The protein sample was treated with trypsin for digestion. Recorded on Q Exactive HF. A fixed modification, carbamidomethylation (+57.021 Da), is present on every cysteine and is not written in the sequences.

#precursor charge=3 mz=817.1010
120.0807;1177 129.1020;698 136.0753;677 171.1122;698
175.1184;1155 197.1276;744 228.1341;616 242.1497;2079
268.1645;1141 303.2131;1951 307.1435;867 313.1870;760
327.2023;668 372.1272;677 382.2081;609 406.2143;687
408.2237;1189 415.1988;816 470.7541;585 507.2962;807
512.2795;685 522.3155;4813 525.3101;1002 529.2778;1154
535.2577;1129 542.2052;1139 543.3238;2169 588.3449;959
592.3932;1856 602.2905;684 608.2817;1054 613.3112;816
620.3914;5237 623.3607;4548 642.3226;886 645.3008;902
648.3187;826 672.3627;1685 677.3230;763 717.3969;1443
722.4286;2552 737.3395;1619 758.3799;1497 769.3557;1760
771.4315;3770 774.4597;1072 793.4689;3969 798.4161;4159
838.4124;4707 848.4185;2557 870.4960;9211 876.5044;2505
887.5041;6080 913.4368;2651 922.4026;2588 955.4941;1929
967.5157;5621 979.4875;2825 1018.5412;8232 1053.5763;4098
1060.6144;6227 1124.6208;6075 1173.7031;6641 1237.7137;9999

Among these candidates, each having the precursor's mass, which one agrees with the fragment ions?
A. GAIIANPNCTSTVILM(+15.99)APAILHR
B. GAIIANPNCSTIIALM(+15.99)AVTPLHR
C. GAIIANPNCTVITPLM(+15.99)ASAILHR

B, peptide GAIIANPNCSTIIALM(+15.99)AVTPLHR. The b and y ions that match come to 3 for A, 11 for B and 4 for C.

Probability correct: 90%
What each peak is:
y1+: 175.12
b3+: 242.15
y8++: 470.75
y4+: 522.32
y5+: 623.36
y6+: 722.43
y7+: 793.47
y8-CH4SO+: 876.50
y17++: 955.49
y9+: 1053.58
y10+: 1124.62
y11-CH4SO+: 1173.70
y11+: 1237.71